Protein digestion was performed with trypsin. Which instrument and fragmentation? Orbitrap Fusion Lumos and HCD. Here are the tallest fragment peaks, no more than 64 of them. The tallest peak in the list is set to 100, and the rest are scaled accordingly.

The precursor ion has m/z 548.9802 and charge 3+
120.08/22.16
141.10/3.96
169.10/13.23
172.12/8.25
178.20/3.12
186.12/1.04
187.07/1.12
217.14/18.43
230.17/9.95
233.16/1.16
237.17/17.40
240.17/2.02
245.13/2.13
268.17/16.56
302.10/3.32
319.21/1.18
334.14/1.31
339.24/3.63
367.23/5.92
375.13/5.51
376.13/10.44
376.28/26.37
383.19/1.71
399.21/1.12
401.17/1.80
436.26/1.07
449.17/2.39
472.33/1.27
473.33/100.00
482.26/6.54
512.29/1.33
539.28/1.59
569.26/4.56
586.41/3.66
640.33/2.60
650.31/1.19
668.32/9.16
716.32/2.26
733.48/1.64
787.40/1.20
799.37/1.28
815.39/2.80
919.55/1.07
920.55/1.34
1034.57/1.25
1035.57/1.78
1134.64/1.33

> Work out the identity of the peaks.
y2: 473.33
y1: 376.28
immonium F: 120.08
a2: 217.14
y2²⁺: 237.17
int. PAV: 268.17
int. PA: 169.10
whole tag: 230.17
int. PAVVD: 482.26
int. PAVV: 367.23
int. PA-CO: 141.10
y3: 586.41
int. DGE: 302.10
int. DGEF: 449.17
b2: 245.13
int. VDGE: 401.17
y4: 733.48
int. PAVVDG: 539.28
b5: 512.29
int. GEF: 334.14
y7: 1034.57
int. GE: 187.07
y6: 919.55

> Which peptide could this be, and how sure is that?
#1 MIPAVVDGEFLPK[+229.1629], 0.99

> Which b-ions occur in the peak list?
b2 and b5.

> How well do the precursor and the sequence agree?
By calculation the m/z is 548.9793, which means an error of +1.7 ppm.

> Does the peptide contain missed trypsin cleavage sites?
Missed sites: 0.